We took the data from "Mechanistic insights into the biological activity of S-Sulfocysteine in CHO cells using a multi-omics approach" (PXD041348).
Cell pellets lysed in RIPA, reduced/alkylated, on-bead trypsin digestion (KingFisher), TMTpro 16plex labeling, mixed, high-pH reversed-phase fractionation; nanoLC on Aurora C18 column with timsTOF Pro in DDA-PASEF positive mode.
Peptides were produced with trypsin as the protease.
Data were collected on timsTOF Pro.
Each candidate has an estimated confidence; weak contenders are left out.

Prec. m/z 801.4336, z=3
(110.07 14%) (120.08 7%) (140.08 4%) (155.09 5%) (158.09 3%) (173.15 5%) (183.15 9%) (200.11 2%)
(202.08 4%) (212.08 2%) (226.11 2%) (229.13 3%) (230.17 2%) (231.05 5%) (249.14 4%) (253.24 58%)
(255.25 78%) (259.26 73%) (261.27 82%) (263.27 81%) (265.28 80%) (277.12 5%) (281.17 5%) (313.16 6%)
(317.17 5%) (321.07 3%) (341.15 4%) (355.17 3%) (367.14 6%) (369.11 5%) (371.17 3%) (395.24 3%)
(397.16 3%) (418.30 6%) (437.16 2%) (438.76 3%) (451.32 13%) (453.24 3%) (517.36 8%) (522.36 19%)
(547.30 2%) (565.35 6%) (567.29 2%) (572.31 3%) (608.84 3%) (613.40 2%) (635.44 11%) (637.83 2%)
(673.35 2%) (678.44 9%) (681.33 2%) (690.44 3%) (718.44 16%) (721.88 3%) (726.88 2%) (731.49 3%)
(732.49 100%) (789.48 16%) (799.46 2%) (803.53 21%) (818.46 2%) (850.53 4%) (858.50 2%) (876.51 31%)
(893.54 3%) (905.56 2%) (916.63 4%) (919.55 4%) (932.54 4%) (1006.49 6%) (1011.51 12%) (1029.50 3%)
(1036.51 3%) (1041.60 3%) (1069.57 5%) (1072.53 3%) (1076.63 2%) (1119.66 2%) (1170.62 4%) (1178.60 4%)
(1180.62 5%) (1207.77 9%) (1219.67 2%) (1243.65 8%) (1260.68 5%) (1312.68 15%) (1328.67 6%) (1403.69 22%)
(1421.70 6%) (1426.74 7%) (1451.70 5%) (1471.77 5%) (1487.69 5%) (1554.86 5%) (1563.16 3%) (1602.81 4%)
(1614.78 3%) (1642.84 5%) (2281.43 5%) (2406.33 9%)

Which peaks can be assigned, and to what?
418.30 → b1
451.32 → y1
517.36 → b2
522.36 → y2
635.44 → y3
690.44 → a4
718.44 → b4
732.49 → y4
789.48 → b5
803.53 → y5
858.50 → b6-H2O
876.51 → b6

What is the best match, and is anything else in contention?
(tmtpro)-IVSNASC(cam)TTNC(cam)SAPLAK(tmtpro)
Estimated confidence: probable, 90%

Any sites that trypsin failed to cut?
Count: 0.

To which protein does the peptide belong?
glyceraldehyde-3-phosphate dehydrogenase (phosphorylating) (I79_020217, G3I9H0), residues 139 to 155 (not unique: other genes encoding it, 1).

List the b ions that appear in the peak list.
b1, b2, b4, b5 and b6.